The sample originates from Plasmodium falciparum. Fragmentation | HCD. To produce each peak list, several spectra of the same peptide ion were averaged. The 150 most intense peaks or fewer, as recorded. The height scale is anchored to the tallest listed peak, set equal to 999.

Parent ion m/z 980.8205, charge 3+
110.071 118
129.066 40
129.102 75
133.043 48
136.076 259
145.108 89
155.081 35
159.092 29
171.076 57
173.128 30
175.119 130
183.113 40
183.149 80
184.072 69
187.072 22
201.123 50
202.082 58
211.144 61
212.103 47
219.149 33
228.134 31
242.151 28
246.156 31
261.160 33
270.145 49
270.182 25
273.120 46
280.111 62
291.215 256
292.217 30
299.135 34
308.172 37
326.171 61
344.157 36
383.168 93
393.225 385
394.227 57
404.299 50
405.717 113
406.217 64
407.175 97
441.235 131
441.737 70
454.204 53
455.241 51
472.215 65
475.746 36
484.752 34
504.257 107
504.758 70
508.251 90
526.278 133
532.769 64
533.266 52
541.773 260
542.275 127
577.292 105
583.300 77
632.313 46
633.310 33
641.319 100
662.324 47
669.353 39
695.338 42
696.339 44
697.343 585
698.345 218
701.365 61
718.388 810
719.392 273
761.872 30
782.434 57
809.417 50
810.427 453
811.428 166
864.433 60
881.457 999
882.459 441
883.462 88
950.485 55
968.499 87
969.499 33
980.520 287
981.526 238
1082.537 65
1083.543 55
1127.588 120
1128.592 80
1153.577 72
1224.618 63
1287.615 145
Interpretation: (itraq4)-YFAGNLASGGAAGATSLC(cam)FVYPLDFAR, 0.99
PTMs: an iTRAQ 4-plex tag on the N-terminus and carbamidomethylation on C18
Bond coverage: 18 of 26
Residues the ladder does not order: G13-L17, F19-Y21, P22-L23
Ions assigned: 129.066 (internal AG) | 133.043 (immonium C(cam)) | 136.076 (immonium Y) | 145.108 (tag ion) | 173.128 (internal SL-CO) | 175.119 (y1) | 183.113 (internal SL-H2O) | 183.149 (internal PL-CO) | 184.072 (internal SGG-H2O) | 201.123 (internal SL) | 202.082 (internal SGG) | 211.144 (internal PL) | 228.134 (internal NL) | 246.156 (y2) | 273.120 (internal ASGG) | 308.172 (b1) | 326.171 (internal PLD) | 393.225 (y3) | 394.227 (y3 iso1) | 407.175 (internal C(cam)FV) | 455.241 (b2) | 508.251 (y4) | 526.278 (b3) | 583.300 (b4) | 669.353 (a5) | 697.343 (b5) | 698.345 (b5 iso1) | 701.365 (y6-NH3) | 718.388 (y6) | 719.392 (y6 iso1) | 782.434 (a6) | 810.427 (b6) | 811.428 (b6 iso1) | 864.433 (b7-NH3) | 881.457 (b7) | 882.459 (b7 iso1) | 883.462 (b7 iso2) | 950.485 (b8-H2O) | 968.499 (b8) | 969.499 (b8 iso1) | 1082.537 (b10) | 1083.543 (b10 iso1) | 1127.588 (y9) | 1128.592 (y9 iso1) | 1153.577 (b11) | 1224.618 (b12) | 1287.615 (y10)